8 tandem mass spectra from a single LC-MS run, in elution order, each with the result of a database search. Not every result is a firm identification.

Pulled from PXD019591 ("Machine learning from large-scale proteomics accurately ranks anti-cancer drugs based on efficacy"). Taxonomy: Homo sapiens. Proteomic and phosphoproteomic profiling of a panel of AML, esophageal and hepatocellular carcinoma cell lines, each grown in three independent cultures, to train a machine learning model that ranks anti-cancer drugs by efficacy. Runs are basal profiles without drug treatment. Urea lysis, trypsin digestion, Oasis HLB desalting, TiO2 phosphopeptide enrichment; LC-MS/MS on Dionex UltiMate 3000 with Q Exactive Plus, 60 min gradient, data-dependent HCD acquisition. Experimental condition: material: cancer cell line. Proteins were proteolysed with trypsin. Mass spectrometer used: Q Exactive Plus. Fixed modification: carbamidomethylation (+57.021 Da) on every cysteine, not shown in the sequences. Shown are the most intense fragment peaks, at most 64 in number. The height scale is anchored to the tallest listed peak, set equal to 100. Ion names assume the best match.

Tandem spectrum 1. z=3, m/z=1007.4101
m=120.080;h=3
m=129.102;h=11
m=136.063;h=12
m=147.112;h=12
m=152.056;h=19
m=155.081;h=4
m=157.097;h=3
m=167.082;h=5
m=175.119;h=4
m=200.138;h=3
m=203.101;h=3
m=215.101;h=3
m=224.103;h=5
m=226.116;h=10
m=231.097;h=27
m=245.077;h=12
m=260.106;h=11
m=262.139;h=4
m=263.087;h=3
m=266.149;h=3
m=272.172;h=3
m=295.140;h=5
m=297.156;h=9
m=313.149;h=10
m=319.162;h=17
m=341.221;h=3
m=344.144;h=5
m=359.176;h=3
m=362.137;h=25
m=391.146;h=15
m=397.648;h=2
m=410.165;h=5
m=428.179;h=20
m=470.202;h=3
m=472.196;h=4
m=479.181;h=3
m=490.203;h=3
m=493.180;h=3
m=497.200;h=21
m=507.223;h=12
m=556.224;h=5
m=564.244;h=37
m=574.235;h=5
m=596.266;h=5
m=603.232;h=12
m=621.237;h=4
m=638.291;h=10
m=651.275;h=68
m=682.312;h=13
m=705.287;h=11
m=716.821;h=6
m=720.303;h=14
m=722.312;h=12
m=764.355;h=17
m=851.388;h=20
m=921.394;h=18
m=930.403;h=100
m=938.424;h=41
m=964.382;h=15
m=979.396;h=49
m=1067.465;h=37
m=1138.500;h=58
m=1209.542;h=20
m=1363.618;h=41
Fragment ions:
y1 +K: 147.112
y2 +D: 262.139
y3 +G: 319.162
y5 +GM: 507.223
y6 +G: 564.244
y7 +S: 651.275
y8 +I: 764.355
y9 +S: 851.388
y10 +S: 938.424
y11 +E: 1067.465
y12 +A: 1138.500
y13 +A: 1209.542
y15 +PG: 1363.618
y15 2+: 682.312
y20 2+: 979.396
b2 +TE: 231.097
b3 +M: 362.137
b4 +M: 493.180
b5 +Q: 621.237
b6 +V: 720.303
b8 +DE: 964.382
y1-H2O: 129.102
y5-NH3: 490.203
y10-NH3: 921.394
y13-H2O 2+: 596.266
y16-H3PO4 2+: 716.821
y20-H3PO4 2+: 930.403
b5-H2O: 603.232
a2: 203.101
int. PG: 155.081
int. VD: 215.101
int. DE: 245.077
int. MQ: 260.106
int. MM: 263.087
int. PSQ-H2O: 295.140
int. PGAA: 297.156
int. PSQ: 313.149
int. VDE: 344.144
int. MQV: 359.176
int. MMQ: 391.146
int. PSQD: 428.179
Sequence: TEMMQVDEVPSQDS(+79.97)PGAAESSISGGMGDK
Match probability: 0.95
Other candidates: none
Error: -1.6 ppm
From protein: Zinc finger and BTB domain-containing protein 16 (ZBTB16, Q05516)
Residues the ladder does not order: T1-E2, D7-E8, P10-S14, P15-G16, G25-M26

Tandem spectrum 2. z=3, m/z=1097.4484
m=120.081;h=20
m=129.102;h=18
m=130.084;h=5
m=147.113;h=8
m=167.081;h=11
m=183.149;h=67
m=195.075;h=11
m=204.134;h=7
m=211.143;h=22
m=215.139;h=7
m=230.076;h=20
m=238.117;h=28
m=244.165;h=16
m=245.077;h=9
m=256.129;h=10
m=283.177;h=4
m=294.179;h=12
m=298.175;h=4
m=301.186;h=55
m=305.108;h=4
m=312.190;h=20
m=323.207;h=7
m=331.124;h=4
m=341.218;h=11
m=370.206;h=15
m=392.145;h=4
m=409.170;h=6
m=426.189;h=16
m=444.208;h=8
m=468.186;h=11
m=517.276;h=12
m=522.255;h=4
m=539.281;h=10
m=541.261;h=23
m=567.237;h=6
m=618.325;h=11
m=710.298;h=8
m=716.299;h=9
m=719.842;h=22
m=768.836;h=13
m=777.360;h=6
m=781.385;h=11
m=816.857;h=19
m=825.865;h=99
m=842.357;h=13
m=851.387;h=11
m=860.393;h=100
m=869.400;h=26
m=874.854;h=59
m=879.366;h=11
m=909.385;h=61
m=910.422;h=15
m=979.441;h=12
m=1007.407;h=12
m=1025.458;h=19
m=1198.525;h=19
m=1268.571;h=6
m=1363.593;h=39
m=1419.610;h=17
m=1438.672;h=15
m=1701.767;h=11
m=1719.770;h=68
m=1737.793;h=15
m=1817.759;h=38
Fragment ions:
y1 +K: 147.113
y2 +G: 204.134
y3 +P: 301.186
y4 +S(+79.97): 468.186
y6 +TF: 716.299
y7 +Y: 879.366
y13 2+: 768.836
b3 +ASP: 256.129
y1-H2O: 129.102
y1-NH3: 130.084
y3-H2O: 283.177
y4-H3PO4: 370.206
y5-H3PO4: 517.276
y6-H3PO4: 618.325
y7-H3PO4: 781.385
y8-H3PO4: 910.422
y9-H3PO4: 1025.458
y11-H3PO4: 1268.571
y13-H3PO4: 1438.672
y13-H3PO4 2+: 719.842
y14-H3PO4 2+: 777.360
y16-H3PO4: 1737.793
y16-H2O: 1817.759
y16-H3PO4 2+: 869.400
y16-H2O 2+: 909.385
b3-H2O: 238.117
int. SPI: 298.175
int. DEF: 392.145
immonium F: 120.081
Sequence: ASPIT(+79.97)NDGEDEFVPSDGLDKDEYTFS(+79.97)PGK
Match probability: 0.40
Other candidates: ASPITNDGEDEFVPS(+79.97)DGLDKDEYTFS(+79.97)PGK (0.40); AS(+79.97)PITNDGEDEFVPSDGLDKDEYTFS(+79.97)PGK (0.15)
Too few site-determining ions to place the modification firmly.
From protein: DNA topoisomerase 2-beta (TOP2B, Q02880)

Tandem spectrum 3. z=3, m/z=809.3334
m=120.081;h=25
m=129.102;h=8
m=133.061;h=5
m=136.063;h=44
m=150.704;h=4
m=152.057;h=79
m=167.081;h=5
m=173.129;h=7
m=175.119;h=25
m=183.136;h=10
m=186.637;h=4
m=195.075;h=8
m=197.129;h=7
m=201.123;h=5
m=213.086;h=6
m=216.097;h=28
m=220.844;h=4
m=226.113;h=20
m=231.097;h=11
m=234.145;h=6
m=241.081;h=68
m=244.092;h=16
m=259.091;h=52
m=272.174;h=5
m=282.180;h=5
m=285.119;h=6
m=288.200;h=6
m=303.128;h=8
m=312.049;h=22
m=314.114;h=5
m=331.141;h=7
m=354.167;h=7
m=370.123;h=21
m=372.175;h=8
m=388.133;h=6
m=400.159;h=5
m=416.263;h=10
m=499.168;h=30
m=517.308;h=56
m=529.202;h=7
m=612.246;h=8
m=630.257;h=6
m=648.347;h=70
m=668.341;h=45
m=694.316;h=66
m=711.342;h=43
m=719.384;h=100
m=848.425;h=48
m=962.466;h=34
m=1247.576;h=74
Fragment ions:
y1 +R: 175.119
y2 +I: 288.200
y3 +Q: 416.263
y4 +T: 517.308
y5 +M: 648.347
y6 +A: 719.384
y7 +E: 848.425
y8 +N: 962.466
b2 +EE: 259.091
b3 +E: 388.133
b5 +EL: 630.257
b2-H2O: 241.081
b3-H2O: 370.123
b4-H2O: 499.168
b5-H2O: 612.246
a2: 231.097
int. LS-CO: 173.129
int. LS: 201.123
int. SQ: 216.097
int. NE: 244.092
int. SSQ-H2O: 285.119
int. SSQ: 303.128
int. EEL-H2O: 354.167
int. EEL: 372.175
immonium F: 120.081
Sequence: EEEELSSQMSS(+79.97)FNEAMTQIR
Match probability: 0.40
Other candidates: EEEELSSQMS(+79.97)SFNEAMTQIR (0.40); EEEELSS(+79.97)QMSSFNEAMTQIR (0.10); EEEELS(+79.97)SQMSSFNEAMTQIR (0.10)
Too few site-determining ions to place the modification firmly.
From protein: Kinesin-like protein KIF2C (KIF2C, Q99661)

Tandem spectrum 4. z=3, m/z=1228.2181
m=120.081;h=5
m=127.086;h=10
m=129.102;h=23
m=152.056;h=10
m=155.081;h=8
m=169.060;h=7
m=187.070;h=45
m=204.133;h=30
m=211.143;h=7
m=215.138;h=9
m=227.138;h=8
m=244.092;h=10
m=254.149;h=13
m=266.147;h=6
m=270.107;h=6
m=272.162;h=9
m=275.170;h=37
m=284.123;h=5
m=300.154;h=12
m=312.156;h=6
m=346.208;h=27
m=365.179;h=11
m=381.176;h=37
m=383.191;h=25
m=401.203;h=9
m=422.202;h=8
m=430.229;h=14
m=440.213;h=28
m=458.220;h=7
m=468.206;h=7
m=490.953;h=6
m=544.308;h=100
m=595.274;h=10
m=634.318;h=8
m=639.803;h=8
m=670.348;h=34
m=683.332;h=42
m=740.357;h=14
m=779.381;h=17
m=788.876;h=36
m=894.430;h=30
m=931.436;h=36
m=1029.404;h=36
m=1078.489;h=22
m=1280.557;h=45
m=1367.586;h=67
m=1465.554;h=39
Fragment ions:
y2 +GK: 204.133
y3 +A: 275.170
y4 +A: 346.208
y6 +PT: 544.308
y10: 1029.404
y14: 1465.554
b2 +EG: 187.070
b3 +I: 300.154
b4 +T: 401.203
b5 +G: 458.220
y1-H2O: 129.102
y5-NH3: 430.229
y8-H3PO4: 670.348
y10-H3PO4: 931.436
y11-H3PO4: 1078.489
y13-H3PO4: 1280.557
y14-H3PO4: 1367.586
b2-H2O: 169.060
b4-H2O: 383.191
b5-H2O: 440.213
b7-H2O: 634.318
b19-H2O 2+: 894.430
a3: 272.162
int. GP-CO: 127.086
int. GP: 155.081
int. PI: 211.143
int. IT: 215.138
int. PPA: 266.147
int. GPD: 270.107
int. PAD: 284.123
int. PPAD: 381.176
int. PPADS: 468.206
immonium F: 120.081
Sequence: EGITGPPADSSKPIGPDDAIDALSSDFTCGS(+79.97)PTAAGK
Match probability: 0.90
Other candidates: none
Error: -1.9 ppm
From protein: Calpastatin (CAST, P20810)
Residues the ladder does not order: E1-G2, P6-L23, S24-F27, T28-S31, P32-T33, G36-K37

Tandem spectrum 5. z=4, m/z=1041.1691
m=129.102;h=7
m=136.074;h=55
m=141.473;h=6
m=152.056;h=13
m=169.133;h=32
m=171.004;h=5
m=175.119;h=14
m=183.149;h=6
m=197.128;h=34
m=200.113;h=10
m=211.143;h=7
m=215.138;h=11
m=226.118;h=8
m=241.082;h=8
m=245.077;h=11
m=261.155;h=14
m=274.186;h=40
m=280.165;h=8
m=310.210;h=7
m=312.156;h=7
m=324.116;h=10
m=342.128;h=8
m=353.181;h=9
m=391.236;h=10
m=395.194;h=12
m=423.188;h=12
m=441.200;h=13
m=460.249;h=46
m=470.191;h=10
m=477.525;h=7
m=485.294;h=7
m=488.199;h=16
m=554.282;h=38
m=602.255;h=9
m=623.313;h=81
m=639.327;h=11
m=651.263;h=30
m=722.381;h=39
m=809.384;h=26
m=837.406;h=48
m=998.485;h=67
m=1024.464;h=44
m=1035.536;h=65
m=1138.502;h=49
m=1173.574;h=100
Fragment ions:
y1 +R: 175.119
y2 +V: 274.186
y4 +GE: 460.249
y5 +Y: 623.313
y5 2+: 312.156
y6 +V: 722.381
y7 +D: 837.406
y10 +GDE: 1138.502
b3-H2O: 353.181
a2: 215.138
immonium Y: 136.074
Sequence: EIQNMDDNIDETY(+79.97)GVNVQFESDEEEGDEDVYGEVR
Match probability: 0.35
Other candidates: EIQNMDDNIDET(+79.97)YGVNVQFESDEEEGDEDVYGEVR (0.10); EIQNMDDNIDETYGVNVQFES(+79.97)DEEEGDEDVYGEVR (0.10); something else (0.45)
Too few site-determining ions to place the modification firmly.

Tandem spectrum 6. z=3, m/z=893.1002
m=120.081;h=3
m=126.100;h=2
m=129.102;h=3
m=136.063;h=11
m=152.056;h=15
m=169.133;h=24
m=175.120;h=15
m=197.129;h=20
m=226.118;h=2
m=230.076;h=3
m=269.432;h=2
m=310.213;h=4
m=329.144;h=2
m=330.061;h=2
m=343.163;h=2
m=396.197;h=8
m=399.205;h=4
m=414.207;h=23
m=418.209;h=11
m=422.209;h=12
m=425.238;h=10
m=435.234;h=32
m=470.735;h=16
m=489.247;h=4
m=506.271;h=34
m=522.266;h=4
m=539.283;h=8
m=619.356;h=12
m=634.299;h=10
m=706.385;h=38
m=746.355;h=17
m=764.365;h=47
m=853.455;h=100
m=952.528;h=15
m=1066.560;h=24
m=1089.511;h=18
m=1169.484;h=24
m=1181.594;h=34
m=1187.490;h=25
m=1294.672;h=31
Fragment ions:
y1 +R: 175.120
y3 +PY: 435.234
y4 +A: 506.271
y5 +L: 619.356
y6 +S: 706.385
y7 +F: 853.455
y8 +V: 952.528
y9 +N: 1066.560
y10 +D: 1181.594
y11 +I: 1294.672
b4: 414.207
b11: 1187.490
y3-NH3: 418.209
y4-NH3: 489.247
b4-H2O: 396.197
b8-H3PO4: 764.365
b11-H3PO4: 1089.511
b11-H2O: 1169.484
int. PV-CO: 169.133
int. PV: 197.129
int. DN: 230.076
int. PVI: 310.213
int. DNV: 329.144
int. IDN: 343.163
int. PVID: 425.238
int. PVIDN: 539.283
immonium F: 120.081
Sequence: EGARPPSS(+79.97)PPMPVIDNVFSLAPYR
Match probability: 0.75
Other candidates: EGARPPS(+79.97)SPPMPVIDNVFSLAPYR (0.20)
Too few site-determining ions to place the modification firmly.
From protein: Uncharacterized protein C15orf39 (C15orf39, Q6ZRI6)

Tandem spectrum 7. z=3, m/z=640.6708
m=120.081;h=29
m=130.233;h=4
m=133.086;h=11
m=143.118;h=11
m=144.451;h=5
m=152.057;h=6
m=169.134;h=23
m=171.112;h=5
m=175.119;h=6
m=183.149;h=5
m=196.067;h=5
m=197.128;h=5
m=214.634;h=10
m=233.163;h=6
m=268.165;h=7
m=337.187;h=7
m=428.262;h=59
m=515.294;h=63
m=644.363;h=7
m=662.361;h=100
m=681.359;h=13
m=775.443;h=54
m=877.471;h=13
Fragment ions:
y1 +R: 175.119
y4 +PVG: 428.262
y4 2+: 214.634
y5 +S: 515.294
y6 +F: 662.361
y7 +L: 775.443
b2 +GL: 171.112
b3 +P: 268.165
a2: 143.118
int. PV-CO: 169.134
int. PV: 197.128
immonium F: 120.081
Sequence: GLPLGSAVSS(+79.97)PVLFSPVGR
Match probability: 0.60
Other candidates: GLPLGSAVS(+79.97)SPVLFSPVGR (0.20); GLPLGS(+79.97)AVSSPVLFSPVGR (0.10)
Too few site-determining ions to place the modification firmly.
From protein: Nuclear pore complex protein Nup133 (NUP133, Q8WUM0)

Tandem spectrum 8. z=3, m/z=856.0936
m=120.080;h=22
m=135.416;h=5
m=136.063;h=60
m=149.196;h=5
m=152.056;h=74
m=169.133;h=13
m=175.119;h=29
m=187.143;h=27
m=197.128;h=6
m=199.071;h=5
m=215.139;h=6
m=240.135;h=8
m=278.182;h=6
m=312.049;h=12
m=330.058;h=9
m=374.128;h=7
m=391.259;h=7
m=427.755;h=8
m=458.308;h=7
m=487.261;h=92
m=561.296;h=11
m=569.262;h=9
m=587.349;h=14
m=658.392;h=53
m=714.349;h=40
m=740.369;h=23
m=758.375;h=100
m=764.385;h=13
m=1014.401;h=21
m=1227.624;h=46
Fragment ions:
y1 +R: 175.119
y4 +VAI: 458.308
y5 +E: 587.349
y6 +A: 658.392
y8 2+ +PV: 427.755
y12: 1227.624
b2 +TL: 215.139
b9: 1014.401
b2-H2O: 197.128
a2: 187.143
int. NGSD: 374.128
Sequence: TLS(+79.97)SSDTELLVLNGSDPVAEVAIR
Match probability: 0.25
Other candidates: TLSS(+79.97)SDTELLVLNGSDPVAEVAIR (0.25); TLSSS(+79.97)DTELLVLNGSDPVAEVAIR (0.20); TLSSSDT(+79.97)ELLVLNGSDPVAEVAIR (0.10); something else (0.20)
Too few site-determining ions to place the modification firmly.